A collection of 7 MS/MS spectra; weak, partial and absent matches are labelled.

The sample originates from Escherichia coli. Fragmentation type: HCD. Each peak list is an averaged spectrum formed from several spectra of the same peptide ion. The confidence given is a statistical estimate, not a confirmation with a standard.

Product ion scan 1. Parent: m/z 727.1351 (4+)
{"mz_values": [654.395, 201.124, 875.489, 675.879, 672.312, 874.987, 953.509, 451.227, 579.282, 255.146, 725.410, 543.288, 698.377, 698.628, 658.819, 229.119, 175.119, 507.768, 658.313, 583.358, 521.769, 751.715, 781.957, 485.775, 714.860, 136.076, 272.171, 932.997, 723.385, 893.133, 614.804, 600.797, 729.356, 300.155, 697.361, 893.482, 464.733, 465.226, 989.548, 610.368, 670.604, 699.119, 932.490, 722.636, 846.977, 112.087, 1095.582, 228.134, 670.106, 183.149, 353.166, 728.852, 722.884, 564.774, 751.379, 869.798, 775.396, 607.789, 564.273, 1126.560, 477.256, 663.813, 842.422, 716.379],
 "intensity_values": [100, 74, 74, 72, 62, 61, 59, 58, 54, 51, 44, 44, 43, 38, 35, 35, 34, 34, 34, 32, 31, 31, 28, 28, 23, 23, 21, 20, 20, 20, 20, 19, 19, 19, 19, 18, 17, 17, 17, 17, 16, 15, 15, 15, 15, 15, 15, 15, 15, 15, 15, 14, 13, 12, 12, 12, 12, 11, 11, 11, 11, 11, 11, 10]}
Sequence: DLAANPIPVLDGELVGALRPSDAPLTPR and a potassium ion in place of a proton (+37.956 Da), position not fixed by the fragments (confidence 90%)
From protein: FMN-dependent NADH:quinone oxidoreductase (azoR, P41407)
Taxon: Escherichia coli
Fragment matches: 112.087 (Imm-R-NH3) | 175.119 (y1) | 201.124 (a2) | 228.134 (internal-VGA) | 229.119 (b2) | 255.146 (y2-NH3) | 272.171 (y2) | 300.155 (b3) | 477.256 (y9++) | 564.273 (b6-H2O) | 583.358 (y5) | 654.395 (y6) | 670.106 (y26++++) | 675.879 (y13++) | 698.377 (y27++++) | 698.628 (y27++++ isotope) | 722.636 (precursor-H2O++++) | 722.884 (precursor-NH3++++) | 725.410 (y14++) | 781.957 (y15++) | 874.987 (y17++) | 875.489 (y17++ isotope) | 893.133 (y26+++) | 893.482 (y26+++ isotope) | 953.509 (y9) | 1126.560 (b22++)

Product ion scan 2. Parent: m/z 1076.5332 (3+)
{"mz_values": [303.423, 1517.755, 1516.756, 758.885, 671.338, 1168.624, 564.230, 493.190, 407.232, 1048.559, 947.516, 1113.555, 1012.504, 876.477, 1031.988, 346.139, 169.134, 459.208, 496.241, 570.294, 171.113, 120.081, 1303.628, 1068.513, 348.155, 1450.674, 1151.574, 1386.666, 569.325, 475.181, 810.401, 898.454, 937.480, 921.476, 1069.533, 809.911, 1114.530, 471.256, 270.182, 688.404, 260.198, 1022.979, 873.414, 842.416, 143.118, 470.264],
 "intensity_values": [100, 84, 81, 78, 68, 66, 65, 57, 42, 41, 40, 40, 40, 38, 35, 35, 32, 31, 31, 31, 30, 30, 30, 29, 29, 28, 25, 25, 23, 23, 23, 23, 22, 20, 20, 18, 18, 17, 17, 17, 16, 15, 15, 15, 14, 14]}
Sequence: AVVEGLEGSLNVPVSETVM(ox)WTN(deam)NITYM(ox)LK (confidence 45%); or AVVEGLEGSLN(deam)VPVSETVM(ox)WTNNITYM(ox)LK (confidence 40%); or something unlisted (confidence 15%)
Localization is not certain.
From protein: Ferrienterobactin receptor (fepA, P05825)
Taxon: Escherichia coli
Fragment matches, assuming the first: 143.118 (a2) | 171.113 (b2) | 260.198 (y2) | 270.182 (b3) | 348.155 (internal-TVM(ox)) | 407.232 (y3) | 569.325 (b6) | 570.294 (y4) | 671.338 (y5) | 842.416 (b9) | 898.454 (y7) | 937.480 (b10-H2O) | 1069.533 (b11) | 1114.530 (y9) | 1151.574 (b12-NH3) | 1168.624 (b12) | 1386.666 (y24++)

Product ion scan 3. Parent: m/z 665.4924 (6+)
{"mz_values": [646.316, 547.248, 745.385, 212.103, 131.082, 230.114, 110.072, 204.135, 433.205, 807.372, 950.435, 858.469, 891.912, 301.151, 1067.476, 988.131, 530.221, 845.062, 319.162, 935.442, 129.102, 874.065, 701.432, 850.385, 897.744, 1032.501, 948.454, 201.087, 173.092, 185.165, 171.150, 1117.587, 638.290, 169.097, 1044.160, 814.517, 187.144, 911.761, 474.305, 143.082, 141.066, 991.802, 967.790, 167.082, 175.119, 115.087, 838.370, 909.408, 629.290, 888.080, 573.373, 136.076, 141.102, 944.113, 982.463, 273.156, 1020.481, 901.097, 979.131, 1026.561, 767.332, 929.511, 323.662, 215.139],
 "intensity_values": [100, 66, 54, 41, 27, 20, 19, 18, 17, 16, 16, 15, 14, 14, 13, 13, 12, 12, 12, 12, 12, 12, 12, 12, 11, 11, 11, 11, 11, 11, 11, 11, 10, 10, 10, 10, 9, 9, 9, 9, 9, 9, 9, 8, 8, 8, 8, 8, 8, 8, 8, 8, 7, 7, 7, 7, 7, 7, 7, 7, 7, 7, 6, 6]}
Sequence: ASAAESAGGHLDPQNTGKHEGPEGAGHLGDLPALVVNNDGK (confidence 90%)
Theoretical neutral mass: 3986.9107 Da
From protein: Superoxide dismutase [Cu-Zn] (sodC, P0AGD1)
Taxon: Escherichia coli
Fragment matches: 110.072 (Imm-H) | 115.087 (internal-AA-CO) | 129.102 (y1-H2O) | 131.082 (a2) | 141.066 (b2-H2O) | 141.102 (internal-PA-CO) | 143.082 (internal-AA) | 169.097 (internal-PA) | 173.092 (internal-AE-CO) | 201.087 (internal-AE) | 204.135 (y2) | 212.103 (b3-H2O) | 230.114 (b3) | 273.156 (a4) | 301.151 (b4) | 319.162 (y3) | 323.662 (y6++) | 433.205 (y4) | 530.221 (y5-NH3) | 547.248 (y5) | 629.290 (y6-NH3) | 638.290 (b14-NH3++) | 646.316 (y6) | 745.385 (y7) | 858.469 (y8) | 929.511 (y9) | 950.435 (b30+++) | 988.131 (b31+++) | 1020.481 (b32+++) | 1026.561 (y10) | 1044.160 (b33+++) | 1067.476 (b12)

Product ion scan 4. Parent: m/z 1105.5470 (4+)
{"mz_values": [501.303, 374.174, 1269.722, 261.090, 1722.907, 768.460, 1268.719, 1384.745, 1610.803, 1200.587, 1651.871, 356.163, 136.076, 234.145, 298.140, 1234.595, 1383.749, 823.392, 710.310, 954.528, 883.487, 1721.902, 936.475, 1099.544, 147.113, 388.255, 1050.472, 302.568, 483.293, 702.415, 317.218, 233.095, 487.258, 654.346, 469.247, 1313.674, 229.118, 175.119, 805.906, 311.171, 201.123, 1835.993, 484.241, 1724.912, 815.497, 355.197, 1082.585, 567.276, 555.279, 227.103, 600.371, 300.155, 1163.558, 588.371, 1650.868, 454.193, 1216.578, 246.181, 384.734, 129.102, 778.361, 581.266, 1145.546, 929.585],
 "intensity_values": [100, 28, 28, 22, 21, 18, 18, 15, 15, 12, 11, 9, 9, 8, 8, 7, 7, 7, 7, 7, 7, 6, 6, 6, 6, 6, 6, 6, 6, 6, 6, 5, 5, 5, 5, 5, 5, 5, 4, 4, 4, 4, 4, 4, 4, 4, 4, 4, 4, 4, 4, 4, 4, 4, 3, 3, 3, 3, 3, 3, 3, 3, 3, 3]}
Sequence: DLATTFESQGLAPTLENVC(cam)SVLAVAQQESNYQADPAVPGLSK (confidence 90%)
Theoretical neutral mass: 4418.1588 Da
From protein: Uncharacterized protein YaiW (yaiW, P77562)
Taxon: Escherichia coli
Fragment matches: 129.102 (y1-H2O) | 136.076 (Imm-Y) | 147.113 (y1) | 201.123 (a2) | 229.118 (b2) | 234.145 (y2) | 300.155 (b3) | 355.197 (internal-PGLS) | 384.734 (y8++) | 483.293 (y5-H2O) | 484.241 (b5-H2O) | 501.303 (y5) | 555.279 (internal-PTLEN) | 600.371 (y6) | 654.346 (internal-PTLENV) | 768.460 (y8) | 778.361 (b7) | 883.487 (y9) | 954.528 (y10) | 1050.472 (b10) | 1082.585 (y11) | 1145.546 (b11-H2O) | 1163.558 (b11) | 1216.578 (b12-H2O) | 1234.595 (b12)

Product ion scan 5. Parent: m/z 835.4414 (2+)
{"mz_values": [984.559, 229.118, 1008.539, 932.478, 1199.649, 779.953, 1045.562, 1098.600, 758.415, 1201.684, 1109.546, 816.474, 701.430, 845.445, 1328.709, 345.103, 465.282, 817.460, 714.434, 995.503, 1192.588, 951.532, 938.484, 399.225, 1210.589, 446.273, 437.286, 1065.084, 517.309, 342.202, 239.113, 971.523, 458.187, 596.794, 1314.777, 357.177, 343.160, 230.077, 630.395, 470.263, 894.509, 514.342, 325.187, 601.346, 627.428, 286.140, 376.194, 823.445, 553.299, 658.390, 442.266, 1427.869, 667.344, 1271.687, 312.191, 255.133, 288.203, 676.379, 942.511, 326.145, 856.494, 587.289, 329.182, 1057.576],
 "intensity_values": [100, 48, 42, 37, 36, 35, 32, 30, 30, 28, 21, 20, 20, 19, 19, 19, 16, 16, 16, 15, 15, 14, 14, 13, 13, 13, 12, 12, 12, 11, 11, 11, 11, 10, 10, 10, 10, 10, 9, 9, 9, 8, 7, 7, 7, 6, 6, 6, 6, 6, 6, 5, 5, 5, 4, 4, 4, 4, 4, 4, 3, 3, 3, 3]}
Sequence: DLLGATN(deam)PAN(deam)ALAGTLR (confidence 99%)
Theoretical neutral mass: 1668.8683 Da
From protein: Nucleoside diphosphate kinase (ndk, P0A763)
Taxon: Escherichia coli
Fragment matches: 229.118 (b2) | 288.203 (y2) | 342.202 (b3) | 399.225 (b4) | 442.266 (a5) | 446.273 (y4) | 470.263 (b5) | 517.309 (y5) | 553.299 (b6-H2O) | 630.395 (y6) | 701.430 (y7) | 816.474 (y8) | 984.559 (y10) | 1271.687 (y13) | 1328.709 (y14)

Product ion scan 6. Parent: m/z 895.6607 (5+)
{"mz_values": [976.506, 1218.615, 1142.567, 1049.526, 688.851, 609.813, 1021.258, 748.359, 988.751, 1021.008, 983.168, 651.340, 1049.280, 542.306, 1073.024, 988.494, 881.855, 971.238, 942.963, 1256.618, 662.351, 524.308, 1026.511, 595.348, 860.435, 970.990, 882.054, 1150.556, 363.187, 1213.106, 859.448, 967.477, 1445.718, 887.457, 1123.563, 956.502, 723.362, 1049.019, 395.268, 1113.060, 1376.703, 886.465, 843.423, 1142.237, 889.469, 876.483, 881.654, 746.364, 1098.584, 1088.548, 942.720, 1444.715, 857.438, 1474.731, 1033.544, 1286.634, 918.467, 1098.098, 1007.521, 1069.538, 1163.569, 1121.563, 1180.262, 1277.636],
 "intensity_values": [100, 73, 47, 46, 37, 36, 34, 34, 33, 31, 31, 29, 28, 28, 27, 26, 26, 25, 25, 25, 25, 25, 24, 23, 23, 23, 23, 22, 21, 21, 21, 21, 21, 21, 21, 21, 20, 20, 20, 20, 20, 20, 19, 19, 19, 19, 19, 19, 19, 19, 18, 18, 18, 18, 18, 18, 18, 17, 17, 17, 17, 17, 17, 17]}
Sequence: APILEALNDLGYEKPSPIQAEC(cam)IPHLLN(deam)GRDVLGMAQTGSGK (confidence 90%)
Theoretical neutral mass: 4473.2672 Da
From protein: ATP-dependent RNA helicase DeaD (deaD, P0A9P6)
Taxon: Escherichia coli
Fragment matches: 395.268 (b4) | 524.308 (b5) | 595.348 (b6) | 651.340 (y19+++) | 688.851 (y14++) | 746.364 (y15++) | 859.448 (y17++) | 889.469 (y25+++) | 976.506 (y19++) | 983.168 (y28+++) | 1033.544 (b28+++) | 1113.060 (y21++) | 1142.237 (y32+++) | 1142.567 (y32+++ isotope) | 1163.569 (y12) | 1213.106 (y23++) | 1376.703 (y14)

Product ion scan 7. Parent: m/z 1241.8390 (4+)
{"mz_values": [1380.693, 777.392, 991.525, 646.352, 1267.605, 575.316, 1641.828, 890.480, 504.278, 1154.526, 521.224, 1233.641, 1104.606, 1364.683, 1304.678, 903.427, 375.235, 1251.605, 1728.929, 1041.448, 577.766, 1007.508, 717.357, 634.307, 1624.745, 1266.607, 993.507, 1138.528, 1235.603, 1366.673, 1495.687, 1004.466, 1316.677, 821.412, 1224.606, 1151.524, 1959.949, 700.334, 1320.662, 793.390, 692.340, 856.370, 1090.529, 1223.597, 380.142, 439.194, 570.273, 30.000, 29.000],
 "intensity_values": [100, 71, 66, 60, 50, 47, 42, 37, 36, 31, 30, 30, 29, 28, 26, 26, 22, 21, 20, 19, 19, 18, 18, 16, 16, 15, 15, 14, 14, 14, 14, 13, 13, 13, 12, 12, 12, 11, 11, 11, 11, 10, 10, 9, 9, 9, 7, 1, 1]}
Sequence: DGVHTAGAM(ox)NALLLPSGN(deam)TFIADTYVN(deam)DEPDAEELAEITLMAAETVR (confidence 90%)
Theoretical neutral mass: 4963.3267 Da
From protein: NADP-dependent malic enzyme (maeB, P76558)
Taxon: Escherichia coli
Fragment matches: 375.235 (y3) | 380.142 (internal-DTY) | 504.278 (y4) | 521.224 (b11++) | 575.316 (y5) | 577.766 (b12++) | 634.307 (b13++) | 646.352 (y6) | 777.392 (y7) | 856.370 (b9) | 890.480 (y8) | 991.525 (y9) | 1041.448 (b11) | 1090.529 (b12-CH4SO) | 1104.606 (y10) | 1154.526 (b12) | 1233.641 (y11) | 1267.605 (b13) | 1304.678 (y12) | 1380.693 (b14)